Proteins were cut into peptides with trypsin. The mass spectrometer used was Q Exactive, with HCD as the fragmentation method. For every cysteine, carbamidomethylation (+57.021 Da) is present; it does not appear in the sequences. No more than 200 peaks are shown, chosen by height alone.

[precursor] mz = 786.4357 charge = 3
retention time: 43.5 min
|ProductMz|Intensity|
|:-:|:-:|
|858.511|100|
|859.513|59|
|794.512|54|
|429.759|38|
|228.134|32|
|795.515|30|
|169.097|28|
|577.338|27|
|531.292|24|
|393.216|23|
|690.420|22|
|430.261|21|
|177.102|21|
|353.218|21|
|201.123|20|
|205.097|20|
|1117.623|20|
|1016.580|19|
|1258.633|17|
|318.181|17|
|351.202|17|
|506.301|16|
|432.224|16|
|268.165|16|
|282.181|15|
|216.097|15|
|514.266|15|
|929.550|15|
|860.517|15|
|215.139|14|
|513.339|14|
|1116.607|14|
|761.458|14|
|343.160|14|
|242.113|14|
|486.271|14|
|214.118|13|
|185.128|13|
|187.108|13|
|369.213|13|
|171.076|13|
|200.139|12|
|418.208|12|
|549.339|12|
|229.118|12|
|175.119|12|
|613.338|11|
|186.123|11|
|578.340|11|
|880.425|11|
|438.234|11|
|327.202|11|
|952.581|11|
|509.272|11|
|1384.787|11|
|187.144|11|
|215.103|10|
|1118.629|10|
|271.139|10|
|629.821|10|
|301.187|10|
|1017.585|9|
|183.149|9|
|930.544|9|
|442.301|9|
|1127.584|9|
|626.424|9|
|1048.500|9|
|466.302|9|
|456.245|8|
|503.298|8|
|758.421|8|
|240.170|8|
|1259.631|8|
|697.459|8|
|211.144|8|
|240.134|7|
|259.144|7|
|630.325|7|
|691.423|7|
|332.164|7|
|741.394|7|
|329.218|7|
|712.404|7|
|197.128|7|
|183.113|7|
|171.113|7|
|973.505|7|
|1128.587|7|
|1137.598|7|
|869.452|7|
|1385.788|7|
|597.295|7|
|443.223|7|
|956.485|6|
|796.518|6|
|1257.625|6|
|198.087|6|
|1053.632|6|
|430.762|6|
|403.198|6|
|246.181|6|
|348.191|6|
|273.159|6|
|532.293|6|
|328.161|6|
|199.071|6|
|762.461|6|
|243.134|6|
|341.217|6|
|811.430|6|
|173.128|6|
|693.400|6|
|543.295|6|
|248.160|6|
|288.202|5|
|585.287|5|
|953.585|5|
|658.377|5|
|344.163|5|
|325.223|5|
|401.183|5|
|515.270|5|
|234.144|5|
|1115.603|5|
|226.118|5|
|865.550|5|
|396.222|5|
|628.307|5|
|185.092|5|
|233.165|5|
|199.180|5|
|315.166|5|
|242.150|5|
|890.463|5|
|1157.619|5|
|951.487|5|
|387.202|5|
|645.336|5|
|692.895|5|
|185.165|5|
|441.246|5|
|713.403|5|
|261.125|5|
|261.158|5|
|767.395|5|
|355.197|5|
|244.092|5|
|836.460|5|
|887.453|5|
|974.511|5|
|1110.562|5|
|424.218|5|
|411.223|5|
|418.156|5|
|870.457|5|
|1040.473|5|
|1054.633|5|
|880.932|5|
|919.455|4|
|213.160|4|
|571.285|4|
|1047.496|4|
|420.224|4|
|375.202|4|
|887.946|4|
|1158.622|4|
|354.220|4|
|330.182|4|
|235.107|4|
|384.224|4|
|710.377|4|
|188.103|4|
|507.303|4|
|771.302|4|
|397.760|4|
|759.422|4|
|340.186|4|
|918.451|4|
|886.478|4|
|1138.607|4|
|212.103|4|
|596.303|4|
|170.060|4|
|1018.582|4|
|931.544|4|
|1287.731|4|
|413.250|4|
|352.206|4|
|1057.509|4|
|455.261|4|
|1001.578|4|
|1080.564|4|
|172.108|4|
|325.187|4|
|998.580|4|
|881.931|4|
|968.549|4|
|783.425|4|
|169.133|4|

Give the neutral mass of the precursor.
In daltons, 2356.285, from (m/z − 1.00728) × 3.

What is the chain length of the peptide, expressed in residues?
Length: 24 residues.

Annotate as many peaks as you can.
246.181 is y(2)+ +VK; 393.216 is y(3)+ +M[+15.9949]; 506.301 is y(4)+ +L; 577.338 is y(5)+ +A; 690.420 is y(6)+ +I; 761.458 is y(7)+ +A; 858.511 is y(8)+ +P; 429.759 is y(8)++; 929.550 is y(9)+ +A; 1016.580 is y(10)+ +S; 1117.623 is y(11)+ +T; 1287.731 is y(13)+ +GL; 1384.787 is y(14)+ +P; 692.895 is y(14)++; 205.097 is b(2)+ +GF; 318.181 is b(3)+ +I; 432.224 is b(4)+ +N; 531.292 is b(5)+ +V; 645.336 is b(7)+ +GG; 758.421 is b(8)+ +I; 886.478 is b(9)+ +Q; 973.505 is b(10)+ +S; 1127.584 is b(12)+ +PG; 329.218 is y(3)-CH4SO+; 442.301 is y(4)-CH4SO+; 513.339 is y(5)-CH4SO+; 626.424 is y(6)-CH4SO+; 697.459 is y(7)-CH4SO+; 794.512 is y(8)-CH4SO+; 397.760 is y(8)-CH4SO++; 865.550 is y(9)-CH4SO+; 952.581 is y(10)-CH4SO+; 1053.632 is y(11)-CH4SO+; 514.266 is b(5)-NH3+; 571.285 is b(6)-NH3+; 628.307 is b(7)-NH3+; 741.394 is b(8)-NH3+; 869.452 is b(9)-NH3+; 956.485 is b(10)-NH3+; 1110.562 is b(12)-NH3+; 177.102 is a(2)+; 503.298 is a(5)+; 214.118 is int. VGG; 228.134 is int. GGI; 240.134 is int. APA; 242.113 is int. SPG; 268.165 is int. PGL; 271.139 is int. NVG; 282.181 is int. PAI; 327.202 is int. INV; 328.161 is int. NVGG; 332.164 is int. ALM[+15.9949]; 353.218 is int. APAI; 355.197 is int. SPGL; 369.213 is int. PGLT; 375.202 is int. FIN; 384.224 is int. INVG; 456.245 is int. PGLTS; 466.302 is int. PAIAL; 613.338 is int. PAIALM[+15.9949]; 354.220 is int. APAI M+1; 430.261 is y(8)++ M+1; 430.762 is y(8)++ M+2; 507.303 is y(4)+ M+1; 515.270 is b(5)-NH3+ M+1; 532.293 is b(5)+ M+1; 578.340 is y(5)+ M+1; 691.423 is y(6)+ M+1; 693.400 is y(14)++ M+1; 759.422 is b(8)+ M+1; 762.461 is y(7)+ M+1; 795.515 is y(8)-CH4SO+ M+1; 796.518 is y(8)-CH4SO+ M+2; 859.513 is y(8)+ M+1; 860.517 is y(8)+ M+2; 870.457 is b(9)-NH3+ M+1; 953.585 is y(10)-CH4SO+ M+1; 974.511 is b(10)+ M+1; 1017.585 is y(10)+ M+1; 1018.582 is y(10)+ M+2; 1054.633 is y(11)-CH4SO+ M+1; 1118.629 is y(11)+ M+1; 1128.587 is b(12)+ M+1; 1385.788 is y(14)+ M+1

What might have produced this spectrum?
GFINVGGIQSPGLTSAPAIALM[+15.9949]VK, 0.99

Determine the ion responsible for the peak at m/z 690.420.
m/z 690.420: y(6)+, the last 6 residues (IALMVK), charge 1+.

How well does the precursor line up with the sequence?
With a calculated m/z of 786.4348, the error comes to +1.2 ppm.

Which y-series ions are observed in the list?
y2, y3, y4, y5, y6, y7, y8, y9, y10, y11, y13 and y14.